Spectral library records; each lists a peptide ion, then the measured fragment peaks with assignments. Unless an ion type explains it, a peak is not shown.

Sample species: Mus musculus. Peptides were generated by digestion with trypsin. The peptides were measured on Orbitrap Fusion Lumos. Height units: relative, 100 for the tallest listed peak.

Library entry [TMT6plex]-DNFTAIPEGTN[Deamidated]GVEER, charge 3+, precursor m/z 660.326
[120.081,32] Imm-F
[158.093,17] y1-NH3
[175.119,62] y1
[199.108,29] internal-PE-CO
[227.103,18] internal-PE
[230.171,20] cleaved tag
[284.124,9] internal-PEG
[287.135,7] y2-NH3
[304.162,32] y2
[345.198,15] b1
[433.204,6] y3
[459.241,53] b2
[544.748,6] y10++
[578.314,14] a3
[589.295,100] y5
[606.309,37] b3
[679.363,11] a4
[686.312,6] y6-H2O
[687.296,8] y6-NH3
[689.347,40] b4-H2O
[704.321,24] y6
[707.357,61] b4
[750.400,21] a5
[760.385,20] b5-H2O
[778.394,83] b5
[805.372,7] y7
[862.391,34] y8
[863.484,8] a6
[891.477,8] b6
[973.422,7] y9-H2O
[991.433,14] y9
[1070.473,5] y10-H2O
[1088.486,29] y10
Confidence: 99%

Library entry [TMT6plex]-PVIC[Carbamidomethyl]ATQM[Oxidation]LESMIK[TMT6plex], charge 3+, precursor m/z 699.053
[133.043,13] Imm-C(cam)
[230.171,100] cleaved tag
[376.276,71] y1
[398.297,9] a2
[426.292,31] b2
[489.361,36] y2
[539.376,44] b3
[620.401,11] y3
[707.433,25] y4
[770.444,21] b5
[836.474,11] y5
[853.481,11] b6-H2O
[871.491,9] b6
[999.549,11] b7
Confidence: 99%